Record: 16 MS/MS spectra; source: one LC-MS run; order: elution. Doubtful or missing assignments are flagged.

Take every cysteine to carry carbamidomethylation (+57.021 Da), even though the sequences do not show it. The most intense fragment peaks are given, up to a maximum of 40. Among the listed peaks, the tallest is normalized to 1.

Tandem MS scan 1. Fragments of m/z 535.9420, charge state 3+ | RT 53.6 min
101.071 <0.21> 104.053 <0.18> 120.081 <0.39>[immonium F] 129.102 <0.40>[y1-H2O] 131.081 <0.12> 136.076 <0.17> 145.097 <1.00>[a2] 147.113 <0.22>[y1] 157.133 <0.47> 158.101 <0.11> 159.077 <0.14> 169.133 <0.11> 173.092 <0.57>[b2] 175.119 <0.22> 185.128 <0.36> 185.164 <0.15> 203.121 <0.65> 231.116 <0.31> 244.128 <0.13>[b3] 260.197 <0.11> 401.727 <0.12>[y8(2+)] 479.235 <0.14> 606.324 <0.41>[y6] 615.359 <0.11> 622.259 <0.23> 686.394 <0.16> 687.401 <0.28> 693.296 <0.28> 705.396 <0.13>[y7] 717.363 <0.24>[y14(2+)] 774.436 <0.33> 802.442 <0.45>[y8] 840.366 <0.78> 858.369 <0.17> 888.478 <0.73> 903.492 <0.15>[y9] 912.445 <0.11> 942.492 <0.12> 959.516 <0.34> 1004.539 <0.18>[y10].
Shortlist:
1. TAADDKTTPVGTGPFK 0.99
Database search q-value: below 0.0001
Order not shown by the fragments: T1-A2, D4-K6, G11-F15
Probably co-isolated: LANSGQIELK [z=2] - b2 185.128, y2 260.197, y6 687.401, y7 774.436, y8 888.478, y9 959.516

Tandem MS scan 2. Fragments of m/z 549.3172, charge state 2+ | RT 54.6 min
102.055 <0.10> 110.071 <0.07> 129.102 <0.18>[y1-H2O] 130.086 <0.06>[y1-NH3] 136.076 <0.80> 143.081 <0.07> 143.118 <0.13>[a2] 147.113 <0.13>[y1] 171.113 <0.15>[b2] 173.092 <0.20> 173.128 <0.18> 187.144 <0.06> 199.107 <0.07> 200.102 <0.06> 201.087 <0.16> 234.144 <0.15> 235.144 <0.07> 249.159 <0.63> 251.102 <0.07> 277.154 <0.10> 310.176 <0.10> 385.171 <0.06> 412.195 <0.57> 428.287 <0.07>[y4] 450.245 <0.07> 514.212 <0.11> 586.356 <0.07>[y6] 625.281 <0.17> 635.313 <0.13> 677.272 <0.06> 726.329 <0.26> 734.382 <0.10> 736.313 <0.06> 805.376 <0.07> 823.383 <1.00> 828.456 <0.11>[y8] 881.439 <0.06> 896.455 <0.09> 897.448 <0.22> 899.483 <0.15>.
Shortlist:
1. GIVNQSAPLAK 0.90
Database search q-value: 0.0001
Source protein: Uncharacterized protein (RL2132, Q1MHD9)
Order not shown by the fragments: G1-I2, N4-Q5, S6-A7, P8-A10

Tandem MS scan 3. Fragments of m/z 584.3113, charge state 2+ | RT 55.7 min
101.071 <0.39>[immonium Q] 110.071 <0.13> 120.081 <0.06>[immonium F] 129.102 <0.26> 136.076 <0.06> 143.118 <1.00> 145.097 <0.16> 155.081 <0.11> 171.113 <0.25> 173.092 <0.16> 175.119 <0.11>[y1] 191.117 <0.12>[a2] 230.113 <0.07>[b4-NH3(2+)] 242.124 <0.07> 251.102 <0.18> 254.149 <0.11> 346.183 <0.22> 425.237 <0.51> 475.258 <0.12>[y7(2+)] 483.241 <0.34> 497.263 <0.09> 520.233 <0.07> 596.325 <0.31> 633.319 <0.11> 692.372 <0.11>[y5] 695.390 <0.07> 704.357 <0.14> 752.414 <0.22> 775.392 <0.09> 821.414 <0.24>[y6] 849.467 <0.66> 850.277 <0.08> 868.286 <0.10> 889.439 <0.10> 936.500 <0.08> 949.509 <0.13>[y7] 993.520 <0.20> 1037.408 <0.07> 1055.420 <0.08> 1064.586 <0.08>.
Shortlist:
1. AFKEEQIFR 0.99
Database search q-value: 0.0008
Order not shown by the fragments: A1-F2, E5-F8
Probably co-isolated: GLQGDEHCASITAGSPGVLHGNR [z=4] - b2 171.113, y3 346.183, y4 483.241, y5 596.325, y6 695.390, y7 752.414, y8 849.467, y9 936.500, y10 993.520, b10 1055.420

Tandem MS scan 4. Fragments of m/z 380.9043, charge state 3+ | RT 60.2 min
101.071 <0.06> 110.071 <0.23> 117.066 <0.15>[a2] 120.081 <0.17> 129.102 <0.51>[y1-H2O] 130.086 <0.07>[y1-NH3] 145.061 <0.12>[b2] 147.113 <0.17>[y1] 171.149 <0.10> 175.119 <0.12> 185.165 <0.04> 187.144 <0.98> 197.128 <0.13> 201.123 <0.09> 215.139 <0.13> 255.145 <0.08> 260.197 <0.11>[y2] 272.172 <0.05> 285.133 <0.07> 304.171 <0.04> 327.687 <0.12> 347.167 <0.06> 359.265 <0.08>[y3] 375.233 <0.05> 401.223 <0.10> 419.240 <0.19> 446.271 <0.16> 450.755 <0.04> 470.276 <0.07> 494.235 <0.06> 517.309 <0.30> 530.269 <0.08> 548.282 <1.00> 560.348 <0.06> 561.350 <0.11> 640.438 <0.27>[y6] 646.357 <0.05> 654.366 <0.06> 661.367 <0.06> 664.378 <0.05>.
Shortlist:
1. GSDLKPAIVIK 0.99
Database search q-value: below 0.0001
Order not shown by the fragments: G1-S2, D3-K5, P6-I8

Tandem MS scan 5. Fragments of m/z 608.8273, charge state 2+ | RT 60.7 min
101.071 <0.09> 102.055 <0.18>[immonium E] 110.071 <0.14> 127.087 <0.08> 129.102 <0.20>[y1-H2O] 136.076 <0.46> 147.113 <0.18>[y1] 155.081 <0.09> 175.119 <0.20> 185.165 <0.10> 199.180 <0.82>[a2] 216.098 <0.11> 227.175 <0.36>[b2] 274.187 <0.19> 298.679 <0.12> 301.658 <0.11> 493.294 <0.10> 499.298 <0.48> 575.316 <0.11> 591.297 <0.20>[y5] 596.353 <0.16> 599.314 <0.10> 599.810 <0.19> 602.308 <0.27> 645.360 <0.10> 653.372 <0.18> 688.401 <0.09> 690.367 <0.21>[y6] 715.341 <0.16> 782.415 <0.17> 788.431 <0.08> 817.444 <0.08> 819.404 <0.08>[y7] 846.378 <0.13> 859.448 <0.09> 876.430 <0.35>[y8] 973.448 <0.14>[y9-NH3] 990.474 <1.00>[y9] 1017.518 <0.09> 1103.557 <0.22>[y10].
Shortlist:
1. ILNGEVTDEVK 0.99
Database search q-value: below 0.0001
Order not shown by the fragments: T7-V10
Probably co-isolated: QAAEEIVSDVR [z=2] - y1 175.119, y2 274.187, y5 575.316, y6 688.401, y7 817.444, y9 1017.518

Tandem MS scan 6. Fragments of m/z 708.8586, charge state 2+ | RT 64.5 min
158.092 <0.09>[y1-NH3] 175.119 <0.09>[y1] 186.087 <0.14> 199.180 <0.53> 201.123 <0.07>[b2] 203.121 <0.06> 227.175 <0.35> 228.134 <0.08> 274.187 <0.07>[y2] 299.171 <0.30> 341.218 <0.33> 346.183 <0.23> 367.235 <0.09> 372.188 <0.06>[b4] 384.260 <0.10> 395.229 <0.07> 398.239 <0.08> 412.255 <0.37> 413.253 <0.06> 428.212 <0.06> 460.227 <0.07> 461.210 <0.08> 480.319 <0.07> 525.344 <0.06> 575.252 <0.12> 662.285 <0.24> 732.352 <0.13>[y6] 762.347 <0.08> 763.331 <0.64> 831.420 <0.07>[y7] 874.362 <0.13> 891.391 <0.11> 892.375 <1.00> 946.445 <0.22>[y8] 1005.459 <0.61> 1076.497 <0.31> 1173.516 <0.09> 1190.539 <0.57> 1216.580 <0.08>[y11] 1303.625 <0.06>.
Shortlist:
1. VTGNVDVVEDDVR 0.90
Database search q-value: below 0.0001
Order not shown by the fragments: V1-T2, G3-N4, V8-D11

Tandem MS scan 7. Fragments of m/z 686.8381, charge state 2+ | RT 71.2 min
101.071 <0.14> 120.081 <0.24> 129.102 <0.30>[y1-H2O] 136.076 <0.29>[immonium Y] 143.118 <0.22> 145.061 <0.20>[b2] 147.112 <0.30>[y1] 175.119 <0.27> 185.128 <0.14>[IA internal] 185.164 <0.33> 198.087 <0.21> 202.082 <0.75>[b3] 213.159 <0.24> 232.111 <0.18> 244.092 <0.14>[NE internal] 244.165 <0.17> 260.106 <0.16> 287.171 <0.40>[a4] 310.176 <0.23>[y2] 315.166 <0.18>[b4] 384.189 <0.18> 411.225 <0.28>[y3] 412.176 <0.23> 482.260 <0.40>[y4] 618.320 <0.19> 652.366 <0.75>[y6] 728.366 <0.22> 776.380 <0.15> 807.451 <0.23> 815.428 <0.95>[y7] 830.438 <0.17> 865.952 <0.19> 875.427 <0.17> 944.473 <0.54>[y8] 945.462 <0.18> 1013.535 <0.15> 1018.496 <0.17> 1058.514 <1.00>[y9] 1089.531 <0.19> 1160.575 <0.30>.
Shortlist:
1. SGGLNEYGIATYK 0.99
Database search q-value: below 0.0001
Order not shown by the fragments: S1-G2, G8-I9

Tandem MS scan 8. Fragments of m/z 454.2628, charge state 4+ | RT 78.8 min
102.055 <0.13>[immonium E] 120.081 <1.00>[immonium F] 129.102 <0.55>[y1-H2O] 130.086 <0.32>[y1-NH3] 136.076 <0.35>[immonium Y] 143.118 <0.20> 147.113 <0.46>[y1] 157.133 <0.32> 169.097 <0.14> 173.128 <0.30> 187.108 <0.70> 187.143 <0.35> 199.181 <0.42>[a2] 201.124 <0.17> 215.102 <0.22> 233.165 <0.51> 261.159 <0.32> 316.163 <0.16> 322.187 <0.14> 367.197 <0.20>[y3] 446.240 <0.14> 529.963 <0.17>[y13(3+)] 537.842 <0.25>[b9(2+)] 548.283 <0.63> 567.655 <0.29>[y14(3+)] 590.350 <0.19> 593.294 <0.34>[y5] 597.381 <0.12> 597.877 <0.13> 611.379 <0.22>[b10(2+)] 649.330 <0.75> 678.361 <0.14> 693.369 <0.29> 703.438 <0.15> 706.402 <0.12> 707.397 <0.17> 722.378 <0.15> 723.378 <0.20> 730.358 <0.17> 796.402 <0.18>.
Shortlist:
1. LIDRPIRPLFPEGYK 0.90
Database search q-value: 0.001
Order not shown by the fragments: D3-L9, P11-E12, G13-Y14

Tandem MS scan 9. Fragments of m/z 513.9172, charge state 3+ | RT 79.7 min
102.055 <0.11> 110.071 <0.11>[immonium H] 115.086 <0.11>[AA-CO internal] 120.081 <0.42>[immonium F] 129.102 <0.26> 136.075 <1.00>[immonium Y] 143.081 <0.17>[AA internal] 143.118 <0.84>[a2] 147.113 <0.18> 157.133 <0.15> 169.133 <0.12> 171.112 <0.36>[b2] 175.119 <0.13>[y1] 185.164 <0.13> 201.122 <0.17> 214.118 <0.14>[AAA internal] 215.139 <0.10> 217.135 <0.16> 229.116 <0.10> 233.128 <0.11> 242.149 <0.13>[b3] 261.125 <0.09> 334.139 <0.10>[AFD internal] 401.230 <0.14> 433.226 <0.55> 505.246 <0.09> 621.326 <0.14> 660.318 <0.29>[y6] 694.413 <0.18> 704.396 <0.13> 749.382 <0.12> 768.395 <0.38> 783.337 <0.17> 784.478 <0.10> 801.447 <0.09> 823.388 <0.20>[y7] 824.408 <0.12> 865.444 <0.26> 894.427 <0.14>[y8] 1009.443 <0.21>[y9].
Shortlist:
1. AVAAAFDAYFGSHGR 0.99
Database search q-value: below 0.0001
Order not shown by the fragments: A1-V2, A4-F6, F10-G14

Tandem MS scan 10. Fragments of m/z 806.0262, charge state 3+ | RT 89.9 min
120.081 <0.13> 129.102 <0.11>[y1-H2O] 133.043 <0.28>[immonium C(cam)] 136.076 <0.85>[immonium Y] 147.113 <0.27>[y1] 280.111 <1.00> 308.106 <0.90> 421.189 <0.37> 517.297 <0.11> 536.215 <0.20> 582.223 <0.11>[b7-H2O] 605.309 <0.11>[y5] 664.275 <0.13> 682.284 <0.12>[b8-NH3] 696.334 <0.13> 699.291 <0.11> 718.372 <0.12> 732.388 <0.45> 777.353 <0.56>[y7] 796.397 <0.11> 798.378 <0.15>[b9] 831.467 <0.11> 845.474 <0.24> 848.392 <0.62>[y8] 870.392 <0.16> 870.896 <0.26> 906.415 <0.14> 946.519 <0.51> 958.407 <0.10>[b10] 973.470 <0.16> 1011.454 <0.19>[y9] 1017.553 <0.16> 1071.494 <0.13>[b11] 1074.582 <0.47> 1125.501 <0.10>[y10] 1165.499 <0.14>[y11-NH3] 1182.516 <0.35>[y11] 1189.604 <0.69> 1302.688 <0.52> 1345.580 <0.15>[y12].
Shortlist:
1. EANGGNGVVCLYGNYAGDNMNVK 0.90
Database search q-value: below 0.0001
Order not shown by the fragments: E1-V9, G17-D18, N19-V22
Probably co-isolated: CFLDGATLSQEQIK [z=2] - b2 308.106, b3 421.189, y4 517.297, b4 536.215, b6 664.275, y6 732.388, y7 845.474, y8 946.519, y9 1017.553, y10 1074.582, y11 1189.604, y12 1302.688

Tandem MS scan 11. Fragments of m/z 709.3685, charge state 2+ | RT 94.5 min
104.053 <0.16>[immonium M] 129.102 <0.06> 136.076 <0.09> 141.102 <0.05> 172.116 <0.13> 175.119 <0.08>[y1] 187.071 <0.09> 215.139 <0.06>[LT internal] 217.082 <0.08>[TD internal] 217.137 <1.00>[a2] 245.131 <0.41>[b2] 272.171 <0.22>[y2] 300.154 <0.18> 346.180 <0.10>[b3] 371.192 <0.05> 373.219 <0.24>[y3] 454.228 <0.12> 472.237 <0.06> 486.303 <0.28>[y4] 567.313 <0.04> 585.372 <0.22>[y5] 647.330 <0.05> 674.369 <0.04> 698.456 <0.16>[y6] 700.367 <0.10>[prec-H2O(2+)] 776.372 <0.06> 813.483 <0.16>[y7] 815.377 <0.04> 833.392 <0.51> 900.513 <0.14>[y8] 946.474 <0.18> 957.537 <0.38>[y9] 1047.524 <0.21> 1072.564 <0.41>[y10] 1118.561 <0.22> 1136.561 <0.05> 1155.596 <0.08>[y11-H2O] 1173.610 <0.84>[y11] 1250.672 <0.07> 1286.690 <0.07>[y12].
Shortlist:
1. MLTDGSDLVLTPR 0.99
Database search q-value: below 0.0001
Order not shown by the fragments: none
Probably co-isolated: DAIATIGENMNLR [z=2] - b2 187.071, b3 300.154, b4 371.192, b5 472.237, y5 647.330, y6 776.372, y7 833.392, y8 946.474, y9 1047.524, y10 1118.561

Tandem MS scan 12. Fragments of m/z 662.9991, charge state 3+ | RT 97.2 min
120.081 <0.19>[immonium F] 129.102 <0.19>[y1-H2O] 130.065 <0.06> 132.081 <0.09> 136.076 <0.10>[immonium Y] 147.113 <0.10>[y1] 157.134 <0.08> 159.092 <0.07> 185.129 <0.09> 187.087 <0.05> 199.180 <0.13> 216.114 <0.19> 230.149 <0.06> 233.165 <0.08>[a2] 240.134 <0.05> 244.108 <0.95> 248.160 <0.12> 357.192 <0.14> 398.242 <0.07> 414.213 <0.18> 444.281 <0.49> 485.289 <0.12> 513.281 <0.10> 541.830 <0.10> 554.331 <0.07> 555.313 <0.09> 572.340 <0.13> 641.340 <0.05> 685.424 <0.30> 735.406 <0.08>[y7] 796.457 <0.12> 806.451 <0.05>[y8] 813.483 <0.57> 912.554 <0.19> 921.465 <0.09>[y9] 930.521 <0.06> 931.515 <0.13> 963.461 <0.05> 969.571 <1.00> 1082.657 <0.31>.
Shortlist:
1. IFGKDQYDVDAGFAALEK 0.60
Probably co-isolated: GWLGVQIQPVTK [z=2] - b2 244.108, y2 248.160, b3 357.192, b4 414.213, y4 444.281, b5 513.281, y5 572.340, b6 641.340, y6 685.424, y7 813.483, y8 912.554, y9 969.571, y10 1082.657

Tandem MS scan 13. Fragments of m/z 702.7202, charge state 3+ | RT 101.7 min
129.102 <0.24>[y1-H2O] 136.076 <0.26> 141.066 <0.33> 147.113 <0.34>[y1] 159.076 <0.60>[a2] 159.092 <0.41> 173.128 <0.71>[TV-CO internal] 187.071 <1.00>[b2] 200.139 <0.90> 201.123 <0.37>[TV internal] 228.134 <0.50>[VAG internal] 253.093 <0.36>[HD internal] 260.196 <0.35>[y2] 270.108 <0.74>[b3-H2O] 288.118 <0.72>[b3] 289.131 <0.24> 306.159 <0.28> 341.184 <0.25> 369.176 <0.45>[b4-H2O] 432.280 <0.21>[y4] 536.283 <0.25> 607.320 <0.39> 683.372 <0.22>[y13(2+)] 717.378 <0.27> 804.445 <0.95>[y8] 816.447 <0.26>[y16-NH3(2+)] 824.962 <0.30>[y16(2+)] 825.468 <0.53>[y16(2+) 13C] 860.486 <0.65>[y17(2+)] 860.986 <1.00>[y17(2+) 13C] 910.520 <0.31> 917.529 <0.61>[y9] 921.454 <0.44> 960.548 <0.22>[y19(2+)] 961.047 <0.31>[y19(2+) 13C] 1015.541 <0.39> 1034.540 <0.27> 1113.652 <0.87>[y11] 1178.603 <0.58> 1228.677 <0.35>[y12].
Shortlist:
1. GETVAGIIHDPVLGDTVTAIK 0.65
2. GETVAGIIHDPVLGDTVTALK 0.35
The I/L forms fit the peaks equally well.

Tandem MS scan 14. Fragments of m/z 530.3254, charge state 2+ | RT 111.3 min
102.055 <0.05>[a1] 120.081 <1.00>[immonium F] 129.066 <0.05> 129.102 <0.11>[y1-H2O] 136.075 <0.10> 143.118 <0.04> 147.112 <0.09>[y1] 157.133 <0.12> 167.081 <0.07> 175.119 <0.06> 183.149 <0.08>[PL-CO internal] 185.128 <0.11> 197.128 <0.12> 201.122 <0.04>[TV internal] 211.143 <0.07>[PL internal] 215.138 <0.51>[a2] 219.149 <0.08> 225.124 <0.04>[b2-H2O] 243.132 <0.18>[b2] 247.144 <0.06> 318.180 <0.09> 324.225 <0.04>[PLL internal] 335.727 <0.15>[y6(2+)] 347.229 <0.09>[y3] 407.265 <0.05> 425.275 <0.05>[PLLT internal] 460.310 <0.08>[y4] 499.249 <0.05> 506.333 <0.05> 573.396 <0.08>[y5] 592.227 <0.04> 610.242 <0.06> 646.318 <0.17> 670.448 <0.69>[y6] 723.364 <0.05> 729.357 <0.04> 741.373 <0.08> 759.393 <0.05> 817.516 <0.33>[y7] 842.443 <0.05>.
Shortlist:
1. EIFPLLTVK 0.99
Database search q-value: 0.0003
Order not shown by the fragments: E1-I2, T7-V8

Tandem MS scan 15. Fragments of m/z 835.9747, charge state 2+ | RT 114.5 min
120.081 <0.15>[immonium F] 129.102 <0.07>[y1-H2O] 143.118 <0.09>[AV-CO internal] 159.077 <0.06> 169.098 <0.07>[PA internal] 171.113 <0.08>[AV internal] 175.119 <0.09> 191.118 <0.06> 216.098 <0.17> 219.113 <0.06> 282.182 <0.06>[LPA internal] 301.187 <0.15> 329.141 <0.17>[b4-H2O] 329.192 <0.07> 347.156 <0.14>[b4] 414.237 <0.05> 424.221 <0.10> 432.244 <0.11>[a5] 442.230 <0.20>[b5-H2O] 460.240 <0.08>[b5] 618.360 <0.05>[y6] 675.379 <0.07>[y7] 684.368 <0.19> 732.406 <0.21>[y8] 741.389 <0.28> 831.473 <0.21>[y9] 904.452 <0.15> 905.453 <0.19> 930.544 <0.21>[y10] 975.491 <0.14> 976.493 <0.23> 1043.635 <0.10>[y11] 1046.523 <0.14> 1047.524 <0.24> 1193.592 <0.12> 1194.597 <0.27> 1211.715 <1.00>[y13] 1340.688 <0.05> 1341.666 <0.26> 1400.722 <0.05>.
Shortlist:
1. STGTLPAIVVGGPFGAVK 0.90
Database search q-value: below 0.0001
Order not shown by the fragments: S1-T4, P6-A7, P13-K18
Probably co-isolated: SAGIFFAAYGPPISDR [z=2] - b2 159.077, y1 175.119, b3 216.098, y6 684.368, y7 741.389, y8 904.452, y9 975.491, y10 1046.523, y11 1193.592

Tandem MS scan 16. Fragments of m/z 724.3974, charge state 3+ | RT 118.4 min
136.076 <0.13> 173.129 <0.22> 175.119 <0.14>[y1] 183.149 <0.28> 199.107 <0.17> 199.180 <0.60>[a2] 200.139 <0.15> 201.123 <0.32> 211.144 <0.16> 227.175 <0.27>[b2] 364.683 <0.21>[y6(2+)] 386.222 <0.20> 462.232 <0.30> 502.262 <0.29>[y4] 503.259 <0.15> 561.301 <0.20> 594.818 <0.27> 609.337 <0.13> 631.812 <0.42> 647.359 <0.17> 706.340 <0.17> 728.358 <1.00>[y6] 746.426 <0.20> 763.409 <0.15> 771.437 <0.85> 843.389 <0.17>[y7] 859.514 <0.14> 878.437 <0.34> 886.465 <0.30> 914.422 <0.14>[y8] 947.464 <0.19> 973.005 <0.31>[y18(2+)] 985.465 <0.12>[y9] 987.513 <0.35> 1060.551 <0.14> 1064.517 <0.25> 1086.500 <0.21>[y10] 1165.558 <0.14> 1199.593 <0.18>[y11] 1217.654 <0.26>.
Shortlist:
1. ILPIDIAHVITAADPEPETR 0.90
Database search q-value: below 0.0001
Order not shown by the fragments: P3-V9, P15-E16, P17-T19
Probably co-isolated: SLVETIDADELTDPLVGTER [z=3] - b2 201.123, y4 462.232, y5 561.301, y7 771.437, y8 886.465, y9 987.513

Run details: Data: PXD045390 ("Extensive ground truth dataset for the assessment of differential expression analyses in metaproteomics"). A ground-truth metaproteomics dataset built to benchmark statistical methods for differential protein abundance. Six microbes were grown in biological quadruplicate under one or two conditions (temperature, light, medium, or closely related strains) and their peptides were mixed at defined ratios into three background matrices (mouse feces, sterile corn root, gnotobiotic mouse feces), giving 13 mixes of different complexity in quadruplicate; pure cultures were also measured. Enzymatic digestion was performed using trypsin. Measured on Orbitrap Exploris 480 (HCD).